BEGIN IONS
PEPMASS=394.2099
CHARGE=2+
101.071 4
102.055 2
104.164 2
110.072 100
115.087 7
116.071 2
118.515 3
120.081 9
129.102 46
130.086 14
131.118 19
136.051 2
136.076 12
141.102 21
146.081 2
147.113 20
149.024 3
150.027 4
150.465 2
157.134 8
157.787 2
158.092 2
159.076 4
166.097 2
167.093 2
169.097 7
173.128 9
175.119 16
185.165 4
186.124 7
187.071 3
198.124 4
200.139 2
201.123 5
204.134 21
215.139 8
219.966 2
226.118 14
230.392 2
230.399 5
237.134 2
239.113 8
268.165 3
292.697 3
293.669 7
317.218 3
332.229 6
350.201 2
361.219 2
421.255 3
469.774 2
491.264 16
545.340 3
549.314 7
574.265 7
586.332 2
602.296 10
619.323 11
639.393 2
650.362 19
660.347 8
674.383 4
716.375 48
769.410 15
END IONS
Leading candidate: APQC[+71.0371]LGK (0.90)
Modifications: propionamide on C4
Formula: C33H58N10O10S
Calculated mass: 786.4058 Da
Error: -0.7 ppm
Share of listed intensity explained: 38%
Backbone bonds with an ion: 6 of 6
Species: Mus musculus
Order not shown by the fragments: none
Peaks accounted for:
147.113	y(1)
204.134	y(2)
317.218	y(3)
491.264	y(4)
619.323	y(5)
716.375	y(6)
169.097	b(2)
129.102	y(1)-H2O
130.086	y(1)-NH3
186.124	y(2)-H2O
602.296	y(5)-NH3
141.102	a(2)
101.071	imm Q

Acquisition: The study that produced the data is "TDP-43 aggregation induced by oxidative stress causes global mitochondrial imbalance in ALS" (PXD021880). Sample species: Mus musculus. Digestion protease: trypsin. MS instrument: Q Exactive HF. Note that fragments of known charge are reported as if singly charged.